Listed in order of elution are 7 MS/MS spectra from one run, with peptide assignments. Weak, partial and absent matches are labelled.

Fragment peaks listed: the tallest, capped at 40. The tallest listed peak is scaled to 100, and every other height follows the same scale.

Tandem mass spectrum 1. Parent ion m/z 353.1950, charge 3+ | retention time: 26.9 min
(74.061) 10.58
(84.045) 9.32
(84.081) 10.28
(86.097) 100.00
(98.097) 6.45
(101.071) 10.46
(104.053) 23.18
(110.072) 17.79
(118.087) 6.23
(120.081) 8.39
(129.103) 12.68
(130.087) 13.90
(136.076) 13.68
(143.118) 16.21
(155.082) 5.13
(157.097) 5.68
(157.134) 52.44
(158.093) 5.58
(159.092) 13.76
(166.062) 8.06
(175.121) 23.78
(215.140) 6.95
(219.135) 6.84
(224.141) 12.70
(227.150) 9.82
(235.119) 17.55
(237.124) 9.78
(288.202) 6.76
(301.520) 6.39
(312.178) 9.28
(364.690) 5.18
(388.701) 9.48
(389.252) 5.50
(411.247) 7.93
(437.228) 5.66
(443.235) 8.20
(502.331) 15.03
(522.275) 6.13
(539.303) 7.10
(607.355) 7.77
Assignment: no reliable match

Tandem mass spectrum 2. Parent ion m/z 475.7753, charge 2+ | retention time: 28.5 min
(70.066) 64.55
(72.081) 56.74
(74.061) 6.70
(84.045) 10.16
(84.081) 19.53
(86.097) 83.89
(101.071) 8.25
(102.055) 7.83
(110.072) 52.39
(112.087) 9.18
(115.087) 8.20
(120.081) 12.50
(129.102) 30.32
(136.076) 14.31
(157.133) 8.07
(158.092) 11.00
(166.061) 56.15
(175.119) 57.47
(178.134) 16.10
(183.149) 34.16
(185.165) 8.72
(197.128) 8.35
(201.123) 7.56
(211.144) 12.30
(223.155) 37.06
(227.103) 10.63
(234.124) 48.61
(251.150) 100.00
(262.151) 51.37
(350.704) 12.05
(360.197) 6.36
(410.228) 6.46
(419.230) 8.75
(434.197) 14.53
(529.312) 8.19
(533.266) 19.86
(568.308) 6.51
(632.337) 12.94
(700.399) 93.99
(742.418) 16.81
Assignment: LHPEVSLR
Confidence: about even
Assigned peaks:
- 175.119: y1
- 700.399: y6
- 350.704: y6++
- 419.230: y7++
- 251.150: b2
- 158.092: y1-NH3
- 410.228: y7-H2O++
- 223.155: a2
- 201.123: internal-SL
- 227.103: internal-PE
- 70.066: imm(P)
- 72.081: imm(V)
- 84.045: imm(E-H2O)
- 86.097: imm(L/I)
- 102.055: imm(E)
- 110.072: imm(H)
- 112.087: imm(R-NH3)

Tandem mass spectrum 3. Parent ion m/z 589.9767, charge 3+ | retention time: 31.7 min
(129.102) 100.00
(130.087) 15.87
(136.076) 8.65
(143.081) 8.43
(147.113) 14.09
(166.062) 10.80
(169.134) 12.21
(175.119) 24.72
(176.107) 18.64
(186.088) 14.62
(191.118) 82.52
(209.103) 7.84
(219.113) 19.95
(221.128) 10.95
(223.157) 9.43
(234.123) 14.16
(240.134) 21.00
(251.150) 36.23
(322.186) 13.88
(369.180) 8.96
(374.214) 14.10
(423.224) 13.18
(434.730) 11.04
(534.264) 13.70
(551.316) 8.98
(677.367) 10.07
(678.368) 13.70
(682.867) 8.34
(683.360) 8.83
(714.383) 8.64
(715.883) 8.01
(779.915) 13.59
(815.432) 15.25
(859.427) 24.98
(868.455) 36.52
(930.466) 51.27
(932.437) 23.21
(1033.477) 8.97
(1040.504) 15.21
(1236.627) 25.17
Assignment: AFGQKPVGNGPYKFEK selected as M+1
Confidence: highly likely
Modifications: none
Calculated monoisotopic mass: 1765.9152 Da
Matched intensity: 41%
Assigned peaks:
- 147.113: y1
- 423.224: y3
- 551.316: y4
- 714.383: y5
- 868.455: y7
- 434.730: y7++
- 219.113: b2
- 129.102: y1-H2O
- 130.087: y1-NH3
- 191.118: a2
- 136.076: imm(Y)

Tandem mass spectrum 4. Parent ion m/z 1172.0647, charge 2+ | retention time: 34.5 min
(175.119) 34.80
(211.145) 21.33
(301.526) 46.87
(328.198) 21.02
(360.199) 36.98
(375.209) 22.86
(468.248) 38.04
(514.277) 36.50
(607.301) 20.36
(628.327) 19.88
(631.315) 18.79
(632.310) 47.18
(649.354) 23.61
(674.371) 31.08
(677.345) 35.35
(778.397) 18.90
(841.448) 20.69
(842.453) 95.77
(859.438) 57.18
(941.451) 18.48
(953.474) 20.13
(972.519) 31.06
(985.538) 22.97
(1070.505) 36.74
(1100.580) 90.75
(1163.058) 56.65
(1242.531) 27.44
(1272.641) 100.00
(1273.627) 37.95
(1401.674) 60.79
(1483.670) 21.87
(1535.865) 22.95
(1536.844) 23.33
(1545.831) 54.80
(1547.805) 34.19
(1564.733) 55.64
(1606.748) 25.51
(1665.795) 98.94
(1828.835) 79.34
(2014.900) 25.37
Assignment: unidentified

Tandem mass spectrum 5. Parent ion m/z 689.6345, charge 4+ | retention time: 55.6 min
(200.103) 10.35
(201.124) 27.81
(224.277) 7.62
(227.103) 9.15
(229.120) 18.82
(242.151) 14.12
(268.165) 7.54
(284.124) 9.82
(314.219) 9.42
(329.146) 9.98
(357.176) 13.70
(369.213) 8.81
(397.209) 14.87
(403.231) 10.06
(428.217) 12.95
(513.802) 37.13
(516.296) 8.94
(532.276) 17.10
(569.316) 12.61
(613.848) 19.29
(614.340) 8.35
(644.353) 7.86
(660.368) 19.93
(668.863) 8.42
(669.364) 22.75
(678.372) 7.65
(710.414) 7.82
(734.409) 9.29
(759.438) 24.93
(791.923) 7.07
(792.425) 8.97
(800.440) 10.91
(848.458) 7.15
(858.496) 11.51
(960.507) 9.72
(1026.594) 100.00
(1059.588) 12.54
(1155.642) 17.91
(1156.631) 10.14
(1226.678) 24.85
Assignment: none found

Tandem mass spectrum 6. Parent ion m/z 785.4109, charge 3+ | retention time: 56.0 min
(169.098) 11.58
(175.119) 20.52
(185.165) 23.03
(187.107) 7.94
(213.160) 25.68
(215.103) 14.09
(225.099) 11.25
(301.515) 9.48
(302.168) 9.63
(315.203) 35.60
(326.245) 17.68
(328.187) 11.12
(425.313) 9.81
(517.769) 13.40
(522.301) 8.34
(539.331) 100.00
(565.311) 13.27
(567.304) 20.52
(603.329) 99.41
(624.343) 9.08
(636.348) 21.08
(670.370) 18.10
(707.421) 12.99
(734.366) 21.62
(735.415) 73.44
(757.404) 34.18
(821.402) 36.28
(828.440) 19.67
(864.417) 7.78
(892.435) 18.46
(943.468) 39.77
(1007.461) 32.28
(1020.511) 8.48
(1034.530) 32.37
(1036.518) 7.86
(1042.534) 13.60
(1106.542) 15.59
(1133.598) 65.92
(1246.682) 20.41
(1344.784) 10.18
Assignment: VLLVVPPDMGYGDQEQQGIPAK
Confidence: about even
Assigned peaks:
- 315.203: y3
- 213.160: b2
- 326.245: b3
- 425.313: b4
- 185.165: a2

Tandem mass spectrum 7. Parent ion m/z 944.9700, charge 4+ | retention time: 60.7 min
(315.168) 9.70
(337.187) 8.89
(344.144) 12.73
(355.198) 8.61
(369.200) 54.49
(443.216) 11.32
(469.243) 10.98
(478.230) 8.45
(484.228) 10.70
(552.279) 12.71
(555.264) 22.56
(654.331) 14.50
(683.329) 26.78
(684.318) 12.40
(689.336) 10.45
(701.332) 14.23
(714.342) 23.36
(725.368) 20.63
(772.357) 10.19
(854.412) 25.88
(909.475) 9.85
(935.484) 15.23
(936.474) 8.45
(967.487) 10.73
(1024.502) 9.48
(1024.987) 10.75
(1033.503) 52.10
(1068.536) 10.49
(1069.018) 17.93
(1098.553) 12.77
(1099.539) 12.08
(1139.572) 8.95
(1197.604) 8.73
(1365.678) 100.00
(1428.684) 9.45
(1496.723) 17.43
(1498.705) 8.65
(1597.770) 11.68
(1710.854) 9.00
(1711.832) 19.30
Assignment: unknown

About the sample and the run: Organism: Streptomyces peucetius subsp. caesius. Peptides were generated by digestion with trypsin. Spectra were acquired by HCD fragmentation; the instrument was Q Exactive HF.